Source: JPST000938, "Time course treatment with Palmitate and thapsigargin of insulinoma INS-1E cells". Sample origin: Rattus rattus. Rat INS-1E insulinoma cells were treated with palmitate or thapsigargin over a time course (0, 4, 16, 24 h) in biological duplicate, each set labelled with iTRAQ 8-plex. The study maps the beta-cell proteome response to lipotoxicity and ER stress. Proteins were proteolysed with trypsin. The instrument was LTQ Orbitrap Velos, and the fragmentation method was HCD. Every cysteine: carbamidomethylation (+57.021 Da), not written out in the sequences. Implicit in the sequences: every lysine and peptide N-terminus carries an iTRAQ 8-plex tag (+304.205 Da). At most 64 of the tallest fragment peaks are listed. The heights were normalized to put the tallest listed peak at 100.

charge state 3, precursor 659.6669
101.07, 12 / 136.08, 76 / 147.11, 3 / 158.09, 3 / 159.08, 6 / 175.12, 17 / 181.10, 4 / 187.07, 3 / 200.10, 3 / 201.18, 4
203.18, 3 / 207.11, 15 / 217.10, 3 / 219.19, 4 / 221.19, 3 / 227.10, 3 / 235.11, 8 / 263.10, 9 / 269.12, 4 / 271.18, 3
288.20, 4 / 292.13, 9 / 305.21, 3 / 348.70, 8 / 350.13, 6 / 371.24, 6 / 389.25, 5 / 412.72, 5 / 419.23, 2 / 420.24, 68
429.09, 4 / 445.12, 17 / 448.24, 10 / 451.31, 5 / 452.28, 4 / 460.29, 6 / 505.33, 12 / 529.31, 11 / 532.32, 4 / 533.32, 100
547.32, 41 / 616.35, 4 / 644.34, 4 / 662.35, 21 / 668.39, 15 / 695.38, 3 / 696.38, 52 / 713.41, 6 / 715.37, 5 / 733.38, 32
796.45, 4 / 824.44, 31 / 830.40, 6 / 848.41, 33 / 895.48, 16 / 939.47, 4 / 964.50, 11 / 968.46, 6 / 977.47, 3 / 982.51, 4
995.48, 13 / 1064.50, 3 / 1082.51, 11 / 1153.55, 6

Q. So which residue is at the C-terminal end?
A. Arginine (R)

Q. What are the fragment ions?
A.
y1	175.12
y2	288.20
y3	389.25
y4	460.29
y5	547.32
y6	662.35
y7	733.38
y8	848.41
y9	995.48
y10	1082.51
y11	1153.55
b1	420.24
b2	533.32
b3	696.38
b4	824.44
b5	895.48
b6	982.51
y1-NH3	158.09
y2-NH3	271.18
y3-H2O	371.24
y5-H2O	529.31
y6-H2O	644.34
y7-H2O	715.37
y8-H2O	830.40
y9-H2O	977.47
y10-H2O	1064.50
b6-H2O	964.50
a2	505.33
a3	668.39
a4	796.45
int AS	159.08
int DA	187.07
int QA	200.10
int SF-CO	207.11
int SF-H2O	217.10
int SF	235.11
int FD	263.10
int YQ	292.13
int SFD	350.13
Imm-Q	101.07
Imm-Y	136.08
cleaved tag	305.21

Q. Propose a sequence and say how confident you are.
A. DLYQASFDADSATLR, probability 99%

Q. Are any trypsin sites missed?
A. There are none.

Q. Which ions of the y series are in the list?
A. y1, y2, y3, y4, y5, y6, y7, y8, y9, y10 and y11.

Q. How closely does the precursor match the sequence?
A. Calculated m/z: 659.6671; error: -0.3 ppm.